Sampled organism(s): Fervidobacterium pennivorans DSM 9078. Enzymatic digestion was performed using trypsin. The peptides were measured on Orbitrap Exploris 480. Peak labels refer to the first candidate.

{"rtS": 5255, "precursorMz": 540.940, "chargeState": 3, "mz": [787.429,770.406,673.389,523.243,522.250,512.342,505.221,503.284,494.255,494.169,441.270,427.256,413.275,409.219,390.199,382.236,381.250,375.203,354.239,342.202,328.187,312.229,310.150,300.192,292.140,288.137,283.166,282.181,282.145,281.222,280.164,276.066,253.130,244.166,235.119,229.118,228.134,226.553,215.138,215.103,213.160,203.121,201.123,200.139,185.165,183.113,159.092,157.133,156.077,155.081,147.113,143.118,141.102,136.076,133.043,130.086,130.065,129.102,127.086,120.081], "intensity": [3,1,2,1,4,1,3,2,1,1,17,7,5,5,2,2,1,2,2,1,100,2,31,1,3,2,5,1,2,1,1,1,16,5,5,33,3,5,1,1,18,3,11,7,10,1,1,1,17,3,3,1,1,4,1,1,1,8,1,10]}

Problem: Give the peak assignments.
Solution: 147.11 y1 +K | 390.20 y3 +NE | 503.28 y4 +L | 673.39 y6 +GL | 787.43 y7 +N | 228.13 b2 +NI | 375.20 b3 +F | 129.10 y1-H2O | 130.09 y1-NH3 | 770.41 y7-NH3 | 200.14 a2 | 494.17 int FAC[Carbamidomethyl]D | 120.08 immonium F | 133.04 immonium C(cam)

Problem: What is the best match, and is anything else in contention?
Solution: NIFAC[Carbamidomethyl]DINGLLNEK 0.99